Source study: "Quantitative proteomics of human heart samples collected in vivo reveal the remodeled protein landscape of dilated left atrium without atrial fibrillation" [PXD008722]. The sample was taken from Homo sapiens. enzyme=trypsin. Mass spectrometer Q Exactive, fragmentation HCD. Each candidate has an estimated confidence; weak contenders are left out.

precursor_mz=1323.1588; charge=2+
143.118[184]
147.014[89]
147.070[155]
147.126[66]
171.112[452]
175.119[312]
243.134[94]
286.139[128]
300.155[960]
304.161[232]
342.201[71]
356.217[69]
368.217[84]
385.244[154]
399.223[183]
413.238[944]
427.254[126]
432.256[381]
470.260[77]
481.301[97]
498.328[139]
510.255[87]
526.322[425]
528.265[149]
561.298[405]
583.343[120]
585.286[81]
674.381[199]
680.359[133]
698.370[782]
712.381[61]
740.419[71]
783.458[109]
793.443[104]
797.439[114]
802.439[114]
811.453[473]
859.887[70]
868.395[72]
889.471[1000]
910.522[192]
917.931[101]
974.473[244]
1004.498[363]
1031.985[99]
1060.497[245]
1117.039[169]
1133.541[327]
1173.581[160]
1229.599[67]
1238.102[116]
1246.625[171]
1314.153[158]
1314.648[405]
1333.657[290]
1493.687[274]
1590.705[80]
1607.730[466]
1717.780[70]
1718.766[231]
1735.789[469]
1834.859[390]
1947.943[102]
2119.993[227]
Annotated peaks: [(143.118, "a2"), (171.112, "b2"), (175.119, "y1"), (243.134, "int. EL"), (286.139, "int. LGD"), (300.155, "b3"), (304.161, "y2"), (342.201, "int. VEL"), (356.217, "int. ELL"), (385.244, "a4"), (399.223, "int. LLGD"), (413.238, "b4"), (432.256, "y3"), (498.328, "a5"), (526.322, "b5"), (561.298, "y4"), (583.343, "b6"), (674.381, "y5"), (680.359, "b7-H2O"), (698.370, "b7"), (783.458, "a8"), (793.443, "b8-H2O"), (802.439, "y6"), (811.453, "b8"), (859.887, "y14-NH3^2"), (868.395, "y14^2"), (889.471, "y7"), (910.522, "b9"), (917.931, "y15^2"), (974.473, "y16^2"), (1004.498, "y8"), (1031.985, "y17^2"), (1060.497, "y18^2"), (1117.039, "y19^2"), (1133.541, "y9"), (1173.581, "y20^2"), (1229.599, "y10-NH3"), (1238.102, "y21^2"), (1246.625, "y10"), (1314.153, "parent-H2O^2"), (1314.648, "parent-NH3^2"), (1333.657, "y11"), (1493.687, "y12"), (1590.705, "y13-NH3"), (1607.730, "y13"), (1717.780, "y14-H2O"), (1718.766, "y14-NH3"), (1735.789, "y14"), (1834.859, "y15"), (1947.943, "y16"), (2119.993, "y18")]
What it could be:
#1 AVELLGDIVQNC[+57.0215]SLEDSQIEKER (firm)
PTMs: carbamidomethylation on C12
Precursor error: +0.6 ppm
Backbone bonds with an ion: 21 of 22
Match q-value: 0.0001
Protein's organism: Homo sapiens
Measured neutral mass: 2644.303 Da